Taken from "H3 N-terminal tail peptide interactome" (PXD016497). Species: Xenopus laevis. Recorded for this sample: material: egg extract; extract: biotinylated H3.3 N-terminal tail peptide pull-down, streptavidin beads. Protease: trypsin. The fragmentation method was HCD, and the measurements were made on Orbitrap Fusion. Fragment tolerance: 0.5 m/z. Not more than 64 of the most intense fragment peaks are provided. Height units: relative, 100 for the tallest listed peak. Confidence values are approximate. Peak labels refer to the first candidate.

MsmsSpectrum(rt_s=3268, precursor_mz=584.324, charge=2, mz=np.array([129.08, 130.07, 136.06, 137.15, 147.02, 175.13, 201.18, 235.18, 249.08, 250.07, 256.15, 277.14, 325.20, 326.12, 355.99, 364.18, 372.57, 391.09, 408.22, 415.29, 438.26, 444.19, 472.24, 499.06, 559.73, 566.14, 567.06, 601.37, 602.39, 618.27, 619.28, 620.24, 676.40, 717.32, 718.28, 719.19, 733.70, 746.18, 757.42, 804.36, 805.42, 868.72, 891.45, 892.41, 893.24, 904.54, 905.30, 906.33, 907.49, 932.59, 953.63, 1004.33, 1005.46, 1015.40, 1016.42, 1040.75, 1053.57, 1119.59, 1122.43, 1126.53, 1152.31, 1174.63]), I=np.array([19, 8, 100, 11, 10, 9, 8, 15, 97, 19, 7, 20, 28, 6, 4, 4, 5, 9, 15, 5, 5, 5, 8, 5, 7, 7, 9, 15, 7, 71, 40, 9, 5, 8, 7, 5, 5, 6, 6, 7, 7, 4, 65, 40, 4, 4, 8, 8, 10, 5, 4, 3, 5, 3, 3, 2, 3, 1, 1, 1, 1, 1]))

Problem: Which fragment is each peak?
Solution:
a2 249.08
y5 618.27
y8 891.45
y8 13C 892.41
b2 277.14
y1-H2O 129.08
y3 408.22
y5-NH3 601.37
y1 147.02
y3-NH3 391.09
y6 717.32
y5-NH3 13C 602.39
y7 804.36
b3 364.18

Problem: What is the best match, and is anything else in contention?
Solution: YISSVPLNFK
Match probability: 0.99

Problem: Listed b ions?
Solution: b2 and b3.

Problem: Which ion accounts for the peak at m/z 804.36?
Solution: m/z 804.36: y7, the last 7 residues (SVPLNFK), charge 1+.